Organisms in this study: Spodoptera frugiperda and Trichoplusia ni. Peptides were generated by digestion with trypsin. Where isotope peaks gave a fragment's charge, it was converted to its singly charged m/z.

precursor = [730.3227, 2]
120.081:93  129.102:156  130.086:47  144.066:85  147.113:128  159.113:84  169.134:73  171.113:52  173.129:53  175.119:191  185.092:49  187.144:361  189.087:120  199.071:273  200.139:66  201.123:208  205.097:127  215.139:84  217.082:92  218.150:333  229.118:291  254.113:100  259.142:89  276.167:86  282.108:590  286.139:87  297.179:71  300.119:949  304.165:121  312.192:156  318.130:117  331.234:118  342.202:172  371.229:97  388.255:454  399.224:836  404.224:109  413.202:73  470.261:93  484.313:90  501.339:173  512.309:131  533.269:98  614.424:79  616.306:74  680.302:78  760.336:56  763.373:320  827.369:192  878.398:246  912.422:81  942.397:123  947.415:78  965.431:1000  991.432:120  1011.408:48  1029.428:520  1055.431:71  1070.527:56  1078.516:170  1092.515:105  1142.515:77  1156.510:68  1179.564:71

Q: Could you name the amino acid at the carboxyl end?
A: Arginine, R.

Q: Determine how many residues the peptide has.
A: 12 residues long.

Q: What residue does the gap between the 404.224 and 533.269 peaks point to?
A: gap=129.045; residue=glutamate (E); residue mass=129.043

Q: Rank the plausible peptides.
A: DTTISDFM(+15.99)EQTR [99%]

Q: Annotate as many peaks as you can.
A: 175.119 y1, 276.167 y2, 404.224 y3, 533.269 y4, 680.302 y5, 827.369 y6, 942.397 y7, 1029.428 y8, 1142.515 y9, 217.082 b2, 318.130 b3, 259.142 y2-NH3, 616.306 y5-CH4SO, 763.373 y6-CH4SO, 878.398 y7-CH4SO, 965.431 y8-CH4SO, 1078.516 y9-CH4SO, 1179.564 y10-CH4SO, 199.071 b2-H2O, 300.119 b3-H2O, 413.202 b4-H2O, 189.087 a2, 120.081 F immonium

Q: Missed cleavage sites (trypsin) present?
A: No missed sites.

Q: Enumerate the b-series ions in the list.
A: b2 and b3.

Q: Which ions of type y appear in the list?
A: y1, y2, y3, y4, y5, y6, y7, y8 and y9.

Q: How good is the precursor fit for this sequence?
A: Since the calculated m/z is 730.3221, the error works out to +0.8 ppm.